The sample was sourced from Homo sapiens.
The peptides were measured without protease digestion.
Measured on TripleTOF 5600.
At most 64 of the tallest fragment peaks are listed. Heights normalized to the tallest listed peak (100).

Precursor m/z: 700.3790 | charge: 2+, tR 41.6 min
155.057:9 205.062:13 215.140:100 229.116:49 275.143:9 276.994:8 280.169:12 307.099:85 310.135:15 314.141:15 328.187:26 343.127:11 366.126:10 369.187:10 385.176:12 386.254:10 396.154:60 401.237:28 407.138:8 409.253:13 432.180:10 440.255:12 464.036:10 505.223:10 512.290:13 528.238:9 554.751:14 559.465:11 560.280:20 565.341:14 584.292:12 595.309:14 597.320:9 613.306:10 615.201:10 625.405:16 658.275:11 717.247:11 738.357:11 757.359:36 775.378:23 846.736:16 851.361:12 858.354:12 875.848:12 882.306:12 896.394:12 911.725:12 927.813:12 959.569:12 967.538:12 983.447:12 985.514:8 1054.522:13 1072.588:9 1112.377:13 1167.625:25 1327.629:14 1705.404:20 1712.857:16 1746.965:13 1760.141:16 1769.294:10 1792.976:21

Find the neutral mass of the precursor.
1398.743 Da, where the mass equals 2 times (m/z − 1.00728).

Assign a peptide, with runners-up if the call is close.
DIVMTQSPLSLPV
Probability correct: 99%

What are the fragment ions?
ion	m/z
y2+	215.14
b2+	229.12
b3+	328.19
b5+	560.28
y6+	625.41
b7-H2O+	757.36
b7+	775.38
b9+	985.51
b10-H2O+	1054.52
y10+	1072.59
b11-H2O+	1167.63

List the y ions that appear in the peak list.
y2, y6 and y10.